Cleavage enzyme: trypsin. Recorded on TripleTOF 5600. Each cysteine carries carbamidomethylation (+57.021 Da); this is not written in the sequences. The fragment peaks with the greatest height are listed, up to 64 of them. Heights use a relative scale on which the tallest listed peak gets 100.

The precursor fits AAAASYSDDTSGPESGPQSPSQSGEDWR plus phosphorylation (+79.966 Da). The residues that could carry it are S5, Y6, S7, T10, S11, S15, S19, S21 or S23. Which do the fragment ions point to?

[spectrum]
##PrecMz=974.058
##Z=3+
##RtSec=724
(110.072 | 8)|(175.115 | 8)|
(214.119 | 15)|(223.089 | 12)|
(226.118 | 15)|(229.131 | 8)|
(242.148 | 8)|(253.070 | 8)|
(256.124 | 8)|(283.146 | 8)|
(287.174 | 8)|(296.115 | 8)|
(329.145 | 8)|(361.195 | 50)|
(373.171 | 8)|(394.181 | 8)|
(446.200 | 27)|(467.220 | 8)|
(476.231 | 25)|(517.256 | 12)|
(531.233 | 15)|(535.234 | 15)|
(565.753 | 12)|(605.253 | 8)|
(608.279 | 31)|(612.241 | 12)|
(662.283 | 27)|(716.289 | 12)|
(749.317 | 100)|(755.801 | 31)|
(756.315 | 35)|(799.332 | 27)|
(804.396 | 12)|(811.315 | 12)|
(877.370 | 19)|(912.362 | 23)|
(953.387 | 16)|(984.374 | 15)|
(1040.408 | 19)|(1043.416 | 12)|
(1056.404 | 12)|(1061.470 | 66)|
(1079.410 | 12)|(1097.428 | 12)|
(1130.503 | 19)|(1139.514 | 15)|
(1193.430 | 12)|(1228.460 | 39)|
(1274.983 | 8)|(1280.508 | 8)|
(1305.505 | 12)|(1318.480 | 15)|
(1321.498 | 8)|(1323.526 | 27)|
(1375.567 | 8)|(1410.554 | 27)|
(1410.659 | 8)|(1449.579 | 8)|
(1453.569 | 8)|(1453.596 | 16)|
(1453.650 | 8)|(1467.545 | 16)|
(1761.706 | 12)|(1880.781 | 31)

The modified residue is S19: AAAASYSDDTSGPESGPQS(ph)PSQSGEDWR. ion(s): y9++ at 531.233 and y9 at 1061.470 | fits: S19 | does not fit: S21. Ion evidence (y13++ at 755.801, y10 at 1228.460 and b15 at 1410.554) fits S19, not S15. The site that agrees with y6 at 749.317, y7 at 877.370 and y9 at 1061.470 is S19 and not S23.

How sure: firm
Assignments: 175.115 [y1], 214.119 [b3], 226.118 [internal-PQ], 361.195 [y2], 476.231 [y3], 531.233 [y9++], 565.753 [y10-H3PO4++], 605.253 [y4], 662.283 [y5], 749.317 [y6], 755.801 [y13++], 877.370 [y7], 912.362 [y16++], 953.387 [b10], 984.374 [y18++], 1040.408 [b11], 1043.416 [y20-H3PO4++], 1061.470 [y9], 1079.410 [b12-H2O], 1097.428 [b12], 1130.503 [y10-H3PO4], 1193.430 [y22++], 1228.460 [y10], 1274.983 [y23++], 1305.505 [b14-H2O], 1318.480 [y24++], 1323.526 [b14], 1410.554 [b15], 1449.579 [b16-H2O], 1453.569 [y12], 1761.706 [b19-H3PO4]